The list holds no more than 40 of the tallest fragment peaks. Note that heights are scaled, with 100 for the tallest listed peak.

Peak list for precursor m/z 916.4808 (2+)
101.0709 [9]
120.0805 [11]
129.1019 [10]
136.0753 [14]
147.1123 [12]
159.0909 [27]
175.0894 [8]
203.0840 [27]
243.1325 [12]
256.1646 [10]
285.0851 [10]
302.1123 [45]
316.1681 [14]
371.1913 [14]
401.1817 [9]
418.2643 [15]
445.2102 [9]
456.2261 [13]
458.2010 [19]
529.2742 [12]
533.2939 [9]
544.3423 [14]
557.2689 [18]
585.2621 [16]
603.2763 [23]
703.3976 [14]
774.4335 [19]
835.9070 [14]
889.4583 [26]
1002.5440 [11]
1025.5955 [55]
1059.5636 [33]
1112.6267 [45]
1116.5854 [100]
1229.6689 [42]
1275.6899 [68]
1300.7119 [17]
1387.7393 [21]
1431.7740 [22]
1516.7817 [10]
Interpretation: AMIESALGGIDAGLDSLAK
Est. probability: 0.99
Modified residues: none
Calculated monoisotopic mass: 1830.9397 Da
Intensity explained: 49%
Backbone bonds with an ion: 14 of 18
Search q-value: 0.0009
Precursor neutral mass: 1830.947 Da
Residues whose order the peaks leave open: A1-M2, G13-L14, S16-A18
Identified fragments:
mz,ion
147.1123,y1
418.2643,y4
533.2939,y5
703.3976,y7
774.4335,y8
889.4583,y9
1002.5440,y10
1059.5636,y11
1116.5854,y12
1229.6689,y13
1300.7119,y14
1387.7393,y15
1516.7817,y16
203.0840,b2
316.1681,b3
445.2102,b4
603.2763,b6
129.1019,y1-H2O
175.0894,a2
243.1325,IE internal

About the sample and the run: Sample source (organism): Marchantia polymorpha. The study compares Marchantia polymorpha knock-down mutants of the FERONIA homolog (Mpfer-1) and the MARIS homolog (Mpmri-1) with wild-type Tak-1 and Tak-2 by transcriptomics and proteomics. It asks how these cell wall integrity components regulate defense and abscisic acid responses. Conditions of this sample: run type: fraction series; material: thallus with rhizoids; pooled conditions: Tak-1, Tak-2, Mpfer-1, Mpmri-1; extract: strong cation exchange fractionation; fraction: SCX fraction 7. Proteins were digested with trypsin. Note that the data were acquired on Q Exactive Plus with HCD fragmentation.